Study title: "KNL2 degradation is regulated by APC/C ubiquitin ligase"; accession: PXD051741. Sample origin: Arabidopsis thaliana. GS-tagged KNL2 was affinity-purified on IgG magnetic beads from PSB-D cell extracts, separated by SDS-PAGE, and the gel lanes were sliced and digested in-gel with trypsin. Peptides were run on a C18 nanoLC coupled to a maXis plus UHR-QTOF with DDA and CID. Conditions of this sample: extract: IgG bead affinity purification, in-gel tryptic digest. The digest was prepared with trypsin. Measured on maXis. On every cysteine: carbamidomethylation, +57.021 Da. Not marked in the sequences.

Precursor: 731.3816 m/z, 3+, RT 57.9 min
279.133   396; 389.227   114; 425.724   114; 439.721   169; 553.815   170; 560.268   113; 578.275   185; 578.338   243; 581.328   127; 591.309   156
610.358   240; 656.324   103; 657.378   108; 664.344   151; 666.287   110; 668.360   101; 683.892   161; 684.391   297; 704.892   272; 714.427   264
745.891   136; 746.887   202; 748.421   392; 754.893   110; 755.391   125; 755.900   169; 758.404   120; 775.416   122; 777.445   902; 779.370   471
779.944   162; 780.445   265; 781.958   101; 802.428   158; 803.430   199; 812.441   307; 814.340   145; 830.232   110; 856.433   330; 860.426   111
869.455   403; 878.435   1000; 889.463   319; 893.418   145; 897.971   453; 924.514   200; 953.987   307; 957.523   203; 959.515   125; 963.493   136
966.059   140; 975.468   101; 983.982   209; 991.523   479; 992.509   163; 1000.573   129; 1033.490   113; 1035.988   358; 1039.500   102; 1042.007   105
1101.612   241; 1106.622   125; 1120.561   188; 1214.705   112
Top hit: YDPRPVQPDSLFPVFSVTK (confidence 90%)
Chemical formula: C103H154N24O29
Theoretical neutral mass: 2191.1314 Da
Error: -3.8 ppm
Explained intensity: 17%
Bonds covered: 6 of 18
Observed mass: 2191.123 Da
Peak labels:
- y7, 777.445
- b7, 856.433
- y17 2+, 957.523
- y8, 924.514
- b10 2+, 578.275
- y10-H2O 2+, 553.815
- y5, 581.328
- y10-H2O, 1106.622
- y7 2+, 389.227